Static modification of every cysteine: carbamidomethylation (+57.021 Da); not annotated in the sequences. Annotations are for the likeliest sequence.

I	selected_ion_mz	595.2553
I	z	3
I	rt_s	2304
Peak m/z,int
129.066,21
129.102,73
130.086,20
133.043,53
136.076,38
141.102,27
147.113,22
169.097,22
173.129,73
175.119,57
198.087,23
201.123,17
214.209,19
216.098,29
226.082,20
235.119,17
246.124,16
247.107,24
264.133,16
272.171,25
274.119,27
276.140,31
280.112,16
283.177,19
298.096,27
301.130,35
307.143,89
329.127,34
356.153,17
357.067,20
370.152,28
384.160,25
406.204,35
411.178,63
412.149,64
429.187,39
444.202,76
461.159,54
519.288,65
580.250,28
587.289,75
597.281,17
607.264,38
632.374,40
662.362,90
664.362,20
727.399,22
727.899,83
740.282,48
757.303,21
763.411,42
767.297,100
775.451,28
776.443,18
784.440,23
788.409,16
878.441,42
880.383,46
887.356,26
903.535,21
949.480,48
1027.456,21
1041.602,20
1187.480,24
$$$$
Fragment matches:
  147.113 y1 +K
  307.143 y2 +C
  444.202 y3 +H
  607.264 y4 +Y
  767.297 y5 +C
  880.383 y6 +L
  1027.456 y7 +F
  1187.480 y8 +C
  429.187 b3 +QYH
  597.281 b5 +PA
  757.303 b6 +C
  129.102 y1-H2O
  130.086 y1-NH3
  274.119 b2-H2O
  411.178 b3-H2O
  580.250 b5-NH3
  740.282 b6-NH3
  370.152 b6-H2O 2+
  887.356 b7-NH3
  264.133 a2
  329.127 internal PAC
  461.159 internal CYH
  133.043 C(cam) immonium
  136.076 Y immonium
Peptide call: QYHPACFLCYHCK
Probability correct: 99%
Formula: C79H110N22O20S3
Error: +0.7 ppm
Intensity explained: 43%
Bonds covered: 9 of 12
Precursor neutral mass: 1782.744 Da
Residues the ladder does not order: Q1-H3, P4-A5

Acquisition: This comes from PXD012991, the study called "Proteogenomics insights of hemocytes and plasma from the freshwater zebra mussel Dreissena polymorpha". Material from Dreissena polymorpha was analysed. The peptides come from proteins digested with trypsin. For these measurements the instrument was Q Exactive.